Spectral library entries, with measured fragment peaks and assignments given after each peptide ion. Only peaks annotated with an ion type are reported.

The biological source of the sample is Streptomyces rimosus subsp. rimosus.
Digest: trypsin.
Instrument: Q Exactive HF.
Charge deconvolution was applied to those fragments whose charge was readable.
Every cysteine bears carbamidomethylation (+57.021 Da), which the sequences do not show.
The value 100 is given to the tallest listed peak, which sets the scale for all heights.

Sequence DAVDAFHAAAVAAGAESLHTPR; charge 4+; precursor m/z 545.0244
158.093 17 y1-NH3
159.077 100 a2
175.120 91 y1
187.072 60 b2
214.120 13 int. AAA
242.153 12 int. AAV
255.645 15 y4++
272.173 26 y2
286.140 38 b3
345.142 33 int. GAES
373.221 24 y3
510.284 38 y4
519.771 26 y10++
520.281 16 y16+++
555.296 14 y11++
822.400 24 y7-NH3
839.443 29 y7
967.500 44 y9
1038.551 20 y10
1109.592 19 y11
1891.976 19 y19
Probability correct: 99%